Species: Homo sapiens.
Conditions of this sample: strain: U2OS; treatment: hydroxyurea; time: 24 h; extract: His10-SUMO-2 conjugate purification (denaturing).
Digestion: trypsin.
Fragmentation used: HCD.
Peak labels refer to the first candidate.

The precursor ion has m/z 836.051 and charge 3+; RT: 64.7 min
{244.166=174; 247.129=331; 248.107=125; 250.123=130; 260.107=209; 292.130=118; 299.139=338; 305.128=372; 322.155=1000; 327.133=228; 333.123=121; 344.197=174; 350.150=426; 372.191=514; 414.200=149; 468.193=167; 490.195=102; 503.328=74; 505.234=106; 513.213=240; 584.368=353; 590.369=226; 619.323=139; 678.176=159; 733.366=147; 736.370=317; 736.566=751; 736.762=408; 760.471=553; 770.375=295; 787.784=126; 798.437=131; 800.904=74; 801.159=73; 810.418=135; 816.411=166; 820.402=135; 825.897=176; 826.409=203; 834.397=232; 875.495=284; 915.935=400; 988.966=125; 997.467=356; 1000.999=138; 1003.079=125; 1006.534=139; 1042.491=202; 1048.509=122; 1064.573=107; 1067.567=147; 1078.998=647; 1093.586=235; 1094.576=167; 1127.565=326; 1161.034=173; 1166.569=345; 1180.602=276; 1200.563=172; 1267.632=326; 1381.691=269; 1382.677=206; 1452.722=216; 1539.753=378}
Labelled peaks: a2 322.155 | y19^2 1078.998 | y7 760.471 | b2 350.150 | y17^2 915.935 | y15 1539.753 | y18^2 997.467 | internal-YY-28 299.139 | y12 1267.632 | y15^2 770.375 | y8 875.495 | y11 1180.602 | y13 1381.691 | b3 513.213 | y16^2 834.397 | internal-YY 327.133 | y5 590.369 | y14 1452.722 | y16-17^2 825.897 | y9 1006.534 | y18-17^2 988.966 | internal-YQ 292.130 | internal-YYY 490.195 | y4 503.328
ID: WYYYYQSANSSSMN(deam)GLSSLRK (confidence 0.99)
PTMs: deamidation on N14
Monoisotopic mass: 2505.1271 Da
Share of listed intensity explained: 47%
Taxon: Homo sapiens
Precursor neutral mass: 2505.131 Da
Residues the ladder does not order: W1-Y2, G15-L16, S18-K21